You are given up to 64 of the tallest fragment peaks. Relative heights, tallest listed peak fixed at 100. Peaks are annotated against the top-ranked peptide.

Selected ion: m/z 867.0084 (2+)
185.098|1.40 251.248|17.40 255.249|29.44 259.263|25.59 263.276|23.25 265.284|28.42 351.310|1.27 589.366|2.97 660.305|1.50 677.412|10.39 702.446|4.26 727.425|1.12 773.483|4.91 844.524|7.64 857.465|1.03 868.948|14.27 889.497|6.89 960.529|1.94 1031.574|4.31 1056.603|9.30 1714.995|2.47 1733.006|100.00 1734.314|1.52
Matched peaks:
y3 +PEK[TMTpro] 677.412
y5 +PD 889.497
y6 +A 960.529
y7 +A 1031.574
b3 +[TMTpro]-GNI 589.366
b4 +I 702.446
b5 +A 773.483
b6 +A 844.524
b8 +PD 1056.603
precursor 1733.006
Best match: [TMTpro]-GNIIAAPDPEK[TMTpro]
Posterior probability: 0.99
Other possibilities: none close
PTMs: a TMTpro tag on the N-terminus and a TMTpro tag on K11 | Molecular formula: C65[13C]14H131N15[15N]4O23 | Order not shown by the fragments: G1-I3, P7-D8, P9-K11

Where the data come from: Derived from Cricetulus griseus. Protein digestion was performed with trypsin. Recorded on timsTOF Pro.